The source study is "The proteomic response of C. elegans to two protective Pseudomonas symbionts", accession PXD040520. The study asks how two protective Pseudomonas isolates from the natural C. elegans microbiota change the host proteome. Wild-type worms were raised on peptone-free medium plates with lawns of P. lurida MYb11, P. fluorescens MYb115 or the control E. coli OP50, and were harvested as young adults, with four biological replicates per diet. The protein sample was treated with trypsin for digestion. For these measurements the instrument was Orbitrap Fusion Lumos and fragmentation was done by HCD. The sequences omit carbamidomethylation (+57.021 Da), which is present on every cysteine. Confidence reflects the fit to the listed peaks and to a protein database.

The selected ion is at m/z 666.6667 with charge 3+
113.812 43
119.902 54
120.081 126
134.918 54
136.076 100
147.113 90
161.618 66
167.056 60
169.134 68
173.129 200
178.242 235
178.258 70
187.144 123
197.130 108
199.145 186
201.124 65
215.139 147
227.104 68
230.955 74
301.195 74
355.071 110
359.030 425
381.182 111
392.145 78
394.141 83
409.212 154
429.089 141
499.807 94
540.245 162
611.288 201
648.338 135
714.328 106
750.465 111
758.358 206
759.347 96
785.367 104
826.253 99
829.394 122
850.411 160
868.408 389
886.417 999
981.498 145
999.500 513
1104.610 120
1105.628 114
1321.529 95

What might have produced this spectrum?
LTGTDPEATIIGAFAMFDK (confidence 99%)

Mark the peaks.
886.417 [b9]; 999.500 [b10]; 868.408 [b9-H2O]; 758.358 [y6]; 611.288 [y5]; 540.245 [y4]; 409.212 [y3]; 215.139 [b2]; 981.498 [b10-H2O]; 120.081 [immonium F]; 187.144 [a2]; 829.394 [y7]; 197.130 [b2-H2O]; 714.328 [b7]; 785.367 [b8]; 147.113 [y1]; 227.104 [internal PE]

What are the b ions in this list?
b2, b7, b8, b9 and b10.

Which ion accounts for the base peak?
Identity of m/z 886.417: b9 - the first 9 residues (LTGTDPEAT), charge 1+.

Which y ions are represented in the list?
y1, y3, y4, y5, y6 and y7.